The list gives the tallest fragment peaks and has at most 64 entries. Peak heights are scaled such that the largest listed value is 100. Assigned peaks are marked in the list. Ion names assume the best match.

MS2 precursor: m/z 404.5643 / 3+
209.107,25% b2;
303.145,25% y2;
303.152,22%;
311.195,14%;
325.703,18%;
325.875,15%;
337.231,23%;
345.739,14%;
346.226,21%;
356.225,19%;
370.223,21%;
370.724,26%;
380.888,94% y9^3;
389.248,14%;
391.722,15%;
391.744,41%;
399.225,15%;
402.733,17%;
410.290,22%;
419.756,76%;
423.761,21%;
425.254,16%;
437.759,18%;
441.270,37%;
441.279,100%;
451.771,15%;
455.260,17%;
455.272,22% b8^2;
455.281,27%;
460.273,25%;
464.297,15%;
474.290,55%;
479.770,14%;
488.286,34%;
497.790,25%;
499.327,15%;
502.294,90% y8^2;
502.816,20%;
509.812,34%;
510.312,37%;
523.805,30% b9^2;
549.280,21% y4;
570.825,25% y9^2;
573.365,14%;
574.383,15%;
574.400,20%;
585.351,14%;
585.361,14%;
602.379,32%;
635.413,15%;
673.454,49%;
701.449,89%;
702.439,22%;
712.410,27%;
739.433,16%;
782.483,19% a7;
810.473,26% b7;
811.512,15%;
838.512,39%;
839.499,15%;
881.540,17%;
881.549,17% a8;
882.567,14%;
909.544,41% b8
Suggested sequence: AHKRGLFVHF
How sure: 0.99
Runners-up: none close
Modified residues: none
Precursor error: -1.1 ppm
Intensity explained: 24%
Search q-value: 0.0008
Organism: Mus musculus

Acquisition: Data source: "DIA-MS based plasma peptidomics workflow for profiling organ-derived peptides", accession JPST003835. Sample from Mus musculus. Sample conditions: material: liver; extract: endogenous peptide extract. The peptides were not produced by a protease digestion step. The spectra were recorded on timsTOF HT.